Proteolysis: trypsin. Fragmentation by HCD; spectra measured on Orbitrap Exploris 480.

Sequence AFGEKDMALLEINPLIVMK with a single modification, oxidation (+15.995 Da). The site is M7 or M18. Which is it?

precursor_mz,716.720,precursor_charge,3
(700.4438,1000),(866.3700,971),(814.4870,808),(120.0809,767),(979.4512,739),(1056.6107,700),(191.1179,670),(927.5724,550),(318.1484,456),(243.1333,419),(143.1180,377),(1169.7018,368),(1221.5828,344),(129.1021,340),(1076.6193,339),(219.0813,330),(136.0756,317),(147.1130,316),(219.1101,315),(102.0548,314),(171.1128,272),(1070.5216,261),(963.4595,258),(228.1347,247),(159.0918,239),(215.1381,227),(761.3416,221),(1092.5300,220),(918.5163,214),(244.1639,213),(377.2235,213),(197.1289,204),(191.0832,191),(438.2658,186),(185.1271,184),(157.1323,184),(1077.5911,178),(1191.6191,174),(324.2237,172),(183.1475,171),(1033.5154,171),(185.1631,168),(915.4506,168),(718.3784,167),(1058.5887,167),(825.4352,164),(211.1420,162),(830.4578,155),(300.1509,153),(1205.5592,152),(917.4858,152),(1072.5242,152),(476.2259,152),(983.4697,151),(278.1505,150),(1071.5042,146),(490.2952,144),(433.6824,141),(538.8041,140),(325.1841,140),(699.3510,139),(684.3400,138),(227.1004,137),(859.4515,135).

A fit to y6 at 700.4438, y7 at 814.4870 and b8 at 866.3700 is obtained with M7 and not with M18. The answer is M7, corresponding to AFGEKDM[Oxidation]ALLEINPLIVMK.

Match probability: 0.99
Assigned peaks: 102.0548 -> immonium E | 120.0809 -> immonium F | 129.1021 -> y1-H2O | 147.1130 -> y1 | 157.1323 -> internal AL-CO | 183.1475 -> internal PL-CO | 185.1271 -> internal AL | 191.0832 -> internal M[Oxidation]A-CO | 191.1179 -> a2 | 211.1420 -> internal PL | 215.1381 -> internal LE-CO | 219.0813 -> internal M[Oxidation]A | 219.1101 -> b2 | 228.1347 -> internal IN | 243.1333 -> internal LE | 278.1505 -> y2 | 325.1841 -> internal INP | 377.2235 -> y3 | 433.6824 -> b8(2+) | 700.4438 -> y6 | 814.4870 -> y7 | 866.3700 -> b8 | 915.4506 -> b9-CH4SO | 927.5724 -> y8 | 979.4512 -> b9 | 1056.6107 -> y9 | 1092.5300 -> b10 | 1169.7018 -> y10 | 1221.5828 -> b11